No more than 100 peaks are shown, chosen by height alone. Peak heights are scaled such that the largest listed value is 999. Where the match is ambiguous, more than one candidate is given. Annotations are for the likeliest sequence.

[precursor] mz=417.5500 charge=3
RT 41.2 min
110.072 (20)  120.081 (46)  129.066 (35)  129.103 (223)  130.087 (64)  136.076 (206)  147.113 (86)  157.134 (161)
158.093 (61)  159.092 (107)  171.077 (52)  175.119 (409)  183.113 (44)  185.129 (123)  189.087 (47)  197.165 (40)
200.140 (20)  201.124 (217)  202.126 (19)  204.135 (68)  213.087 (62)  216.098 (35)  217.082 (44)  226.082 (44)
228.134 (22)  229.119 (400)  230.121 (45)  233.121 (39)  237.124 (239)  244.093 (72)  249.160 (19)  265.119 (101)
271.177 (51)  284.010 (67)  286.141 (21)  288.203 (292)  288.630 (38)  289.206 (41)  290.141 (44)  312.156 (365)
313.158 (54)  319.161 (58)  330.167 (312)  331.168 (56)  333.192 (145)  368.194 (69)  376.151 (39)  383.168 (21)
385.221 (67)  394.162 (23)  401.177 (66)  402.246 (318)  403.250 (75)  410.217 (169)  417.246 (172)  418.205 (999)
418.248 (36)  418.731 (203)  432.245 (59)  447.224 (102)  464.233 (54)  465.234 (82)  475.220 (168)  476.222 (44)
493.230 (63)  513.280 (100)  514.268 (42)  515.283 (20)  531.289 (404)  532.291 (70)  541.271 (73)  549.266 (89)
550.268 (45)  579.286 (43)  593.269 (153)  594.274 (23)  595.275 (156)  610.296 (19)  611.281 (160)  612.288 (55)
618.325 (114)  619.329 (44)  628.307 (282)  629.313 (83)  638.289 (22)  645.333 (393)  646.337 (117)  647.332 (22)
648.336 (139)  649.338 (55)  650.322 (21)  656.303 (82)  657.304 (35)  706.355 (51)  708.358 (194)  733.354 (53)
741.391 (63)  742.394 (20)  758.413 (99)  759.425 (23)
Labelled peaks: y1 +R = 175.119; y2 +L = 288.203; y3 +N = 402.246; y4 +E = 531.289; y5 +N = 645.333; y6 +L = 758.413; b2 +VE = 229.119; b3 +T = 330.167; b4 +Y = 493.230; y1-NH3 = 158.093; y2-NH3 = 271.177; y3-NH3 = 385.221; y4-H2O = 513.280; y4-NH3 = 514.268; y5-NH3 = 628.307; y6-NH3 = 741.391; b3-H2O = 312.156; b4-H2O = 475.220; a2 = 201.124; a4 = 465.234; internal LN-CO = 200.140; internal NE-CO = 216.098; internal NE-H2O = 226.082; internal LN = 228.134; internal TY-CO = 237.124; internal NE = 244.093; internal TY = 265.119; internal ETY-H2O = 376.151; internal ETY = 394.162; imm Y = 136.076; a2 isotope = 202.126; b2 isotope = 230.121; y2 isotope = 289.206; b3-H2O isotope = 313.158; b3 isotope = 331.168; y3 isotope = 403.250; b4-H2O isotope = 476.222; y4 isotope = 532.291; y5-NH3 isotope = 629.313; y5 isotope = 646.337; y6-NH3 isotope = 742.394
Proposed peptides:
  VETYLNENLR (confident, 99%)
Mods: none | Molecular formula: C54H87N15O19 | Error: -1.7 ppm | Share of listed intensity explained: 51% | Bond coverage: 8 of 9 | Protein match: Structural maintenance of chromosomes protein 3 (SMC3, Q9UQE7) | Residues: 828-837 | Stretches of unproven order: V1-E2

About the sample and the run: The sample under study is from Homo sapiens. The proteins had been digested by trypsin. Frag. method: HCD.